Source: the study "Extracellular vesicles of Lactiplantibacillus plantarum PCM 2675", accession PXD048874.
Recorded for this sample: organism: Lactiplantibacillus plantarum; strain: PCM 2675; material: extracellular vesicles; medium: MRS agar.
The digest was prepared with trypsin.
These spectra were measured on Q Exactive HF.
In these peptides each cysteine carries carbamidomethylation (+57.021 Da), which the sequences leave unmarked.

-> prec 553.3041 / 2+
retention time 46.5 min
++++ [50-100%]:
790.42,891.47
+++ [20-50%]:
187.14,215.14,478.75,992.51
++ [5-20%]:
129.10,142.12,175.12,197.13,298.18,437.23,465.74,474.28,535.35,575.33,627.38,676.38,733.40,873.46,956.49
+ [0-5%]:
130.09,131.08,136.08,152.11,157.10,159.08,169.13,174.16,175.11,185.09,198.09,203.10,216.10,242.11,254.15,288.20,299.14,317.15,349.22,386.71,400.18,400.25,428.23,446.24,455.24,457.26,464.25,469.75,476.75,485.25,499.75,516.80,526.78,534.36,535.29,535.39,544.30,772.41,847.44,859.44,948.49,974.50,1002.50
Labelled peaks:
175.12,y1
288.20,y2
474.28,y3
575.33,y4
676.38,y5
733.40,y6
790.42,y7
891.47,y8
446.24,y8++
992.51,y9
215.14,b2
457.26,y3-NH3
772.41,y7-H2O
386.71,y7-H2O++
873.46,y8-H2O
437.23,y8-H2O++
974.50,y9-H2O
197.13,b2-H2O
298.18,b3-H2O
187.14,a2
544.30,p-H2O++
131.08,TG-CO internal
159.08,TG internal
175.11,TT-CO internal
185.09,TT-H2O internal
198.09,TGG-H2O internal
203.10,TT internal
216.10,TGG internal
317.15,TTGG internal
Plausible peptides:
- ITTGGTTWLR - near certain, 99%
Mods: none | Chemical formula: C49H80N14O15 | Calculated monoisotopic mass: 1104.5928 Da | Mass error: +0.8 ppm | Share of listed intensity explained: 70% | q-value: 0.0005 | Residues the ladder does not order: none